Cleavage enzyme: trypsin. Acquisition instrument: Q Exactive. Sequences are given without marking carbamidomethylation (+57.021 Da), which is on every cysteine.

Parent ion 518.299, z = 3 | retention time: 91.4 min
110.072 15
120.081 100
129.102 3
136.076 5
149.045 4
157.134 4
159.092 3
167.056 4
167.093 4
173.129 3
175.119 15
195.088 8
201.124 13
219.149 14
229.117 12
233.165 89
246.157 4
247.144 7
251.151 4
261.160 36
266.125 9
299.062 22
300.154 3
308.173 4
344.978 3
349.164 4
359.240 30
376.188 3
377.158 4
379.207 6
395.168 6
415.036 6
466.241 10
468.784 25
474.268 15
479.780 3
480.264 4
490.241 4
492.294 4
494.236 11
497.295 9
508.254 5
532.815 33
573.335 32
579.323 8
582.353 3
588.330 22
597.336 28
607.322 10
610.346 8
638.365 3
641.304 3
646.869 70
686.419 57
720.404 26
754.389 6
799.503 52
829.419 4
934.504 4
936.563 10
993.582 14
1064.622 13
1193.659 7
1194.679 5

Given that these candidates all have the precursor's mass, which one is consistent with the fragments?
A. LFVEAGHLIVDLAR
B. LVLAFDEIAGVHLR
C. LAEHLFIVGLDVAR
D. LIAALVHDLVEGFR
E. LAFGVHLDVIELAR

Option A, LFVEAGHLIVDLAR. b and y ion matches: 19 for A, 2 for B, 4 for C, 5 for D and 4 for E.

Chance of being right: 99%
Ions assigned:
Imm-F	120.081
a2	233.165
y12^2+	646.869
y6	686.419
y7	799.503
b2	261.160
y10^2+	532.815
y5	573.335
y3	359.240
y11^2+	597.336
y13^2+	720.404
y8^2+	468.784
y11-18^2+	588.330
y4	474.268
Imm-H	110.072
y1	175.119
y9	993.582
int(FV-28)	219.149
int(VE-28)	201.124
y10	1064.622
int(VE)	229.117
y8	936.563
y9^2+	497.295
int(AGH)	266.125
int(GH)	195.088
int(FV)	247.144
y11	1193.659
int(EAGH)	395.168
int(AGHL)	379.207
b7	754.389
y2	246.157
int(HL)	251.151
int(GHL)	308.173
int(GH-28)	167.093
int(FVE)	376.188
int(VEA)	300.154